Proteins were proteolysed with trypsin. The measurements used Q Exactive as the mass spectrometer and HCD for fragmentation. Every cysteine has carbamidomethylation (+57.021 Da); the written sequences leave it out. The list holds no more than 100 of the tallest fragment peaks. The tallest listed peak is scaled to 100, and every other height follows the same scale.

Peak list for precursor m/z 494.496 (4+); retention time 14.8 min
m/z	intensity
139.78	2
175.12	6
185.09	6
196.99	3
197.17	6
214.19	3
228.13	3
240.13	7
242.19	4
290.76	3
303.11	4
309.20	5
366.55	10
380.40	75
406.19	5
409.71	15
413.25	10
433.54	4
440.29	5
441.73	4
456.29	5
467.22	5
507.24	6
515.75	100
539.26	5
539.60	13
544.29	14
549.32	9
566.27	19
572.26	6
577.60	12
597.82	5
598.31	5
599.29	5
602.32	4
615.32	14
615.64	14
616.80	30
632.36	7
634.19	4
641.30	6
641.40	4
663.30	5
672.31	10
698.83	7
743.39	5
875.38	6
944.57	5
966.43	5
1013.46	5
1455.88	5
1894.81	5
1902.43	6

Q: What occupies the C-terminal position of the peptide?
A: Arginine (R).

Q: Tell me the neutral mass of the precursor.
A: 1973.955 Da, from (m/z − 1.00728) × 4.

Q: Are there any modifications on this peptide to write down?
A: No modification to report.

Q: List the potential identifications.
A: KLNGMAQTTPDRQQACR, probability 0.99

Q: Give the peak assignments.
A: 175.12 y1, 214.19 a2, 228.13 int LN, 242.19 b2, 303.11 int NGM, 406.19 y3, 409.71 y6²⁺, 413.25 b4, 467.22 y7²⁺, 507.24 y8-NH3²⁺, 515.75 y8²⁺, 544.29 b5, 566.27 y9²⁺, 598.31 b6-NH3, 615.32 b6, 616.80 y10²⁺, 672.31 y11-NH3²⁺, 743.39 b7, 1013.46 y8-NH3

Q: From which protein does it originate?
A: Non-specific lipid-transfer protein 4 (LTP4, Q9LLR6, Arabidopsis thaliana), residues 57 to 73 (other genes whose proteins hold it: 1).

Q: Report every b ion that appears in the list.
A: b2, b4, b5, b6 and b7.

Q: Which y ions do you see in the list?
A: y1, y3, y6, y7, y8, y9 and y10.

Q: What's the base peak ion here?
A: At m/z 515.75: y8²⁺, corresponding to the last 8 residues (PDRQQACR), charge 2+.